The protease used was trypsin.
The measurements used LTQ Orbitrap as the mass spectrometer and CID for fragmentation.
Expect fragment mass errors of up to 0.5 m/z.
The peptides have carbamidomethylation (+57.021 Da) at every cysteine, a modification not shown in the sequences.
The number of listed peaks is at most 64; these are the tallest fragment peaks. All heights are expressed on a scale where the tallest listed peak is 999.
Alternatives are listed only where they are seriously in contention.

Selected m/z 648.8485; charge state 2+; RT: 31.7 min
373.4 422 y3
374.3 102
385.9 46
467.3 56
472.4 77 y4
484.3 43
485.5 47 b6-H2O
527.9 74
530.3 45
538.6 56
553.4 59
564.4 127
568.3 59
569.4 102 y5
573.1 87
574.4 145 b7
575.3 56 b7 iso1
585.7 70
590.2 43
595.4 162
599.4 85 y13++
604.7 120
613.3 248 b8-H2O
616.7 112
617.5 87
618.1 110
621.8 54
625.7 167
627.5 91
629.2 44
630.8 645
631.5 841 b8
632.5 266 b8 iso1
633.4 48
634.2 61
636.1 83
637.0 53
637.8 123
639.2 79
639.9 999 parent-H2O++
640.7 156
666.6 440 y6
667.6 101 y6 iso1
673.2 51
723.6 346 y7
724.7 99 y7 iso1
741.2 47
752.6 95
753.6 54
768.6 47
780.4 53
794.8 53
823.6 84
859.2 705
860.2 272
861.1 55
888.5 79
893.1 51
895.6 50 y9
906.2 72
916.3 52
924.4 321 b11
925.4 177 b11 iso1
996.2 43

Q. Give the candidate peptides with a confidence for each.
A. {"VASGSTAGPPVPTR": 0.99}

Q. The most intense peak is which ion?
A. It is parent-H2O++ at m/z 639.9: the whole peptide after loss of water.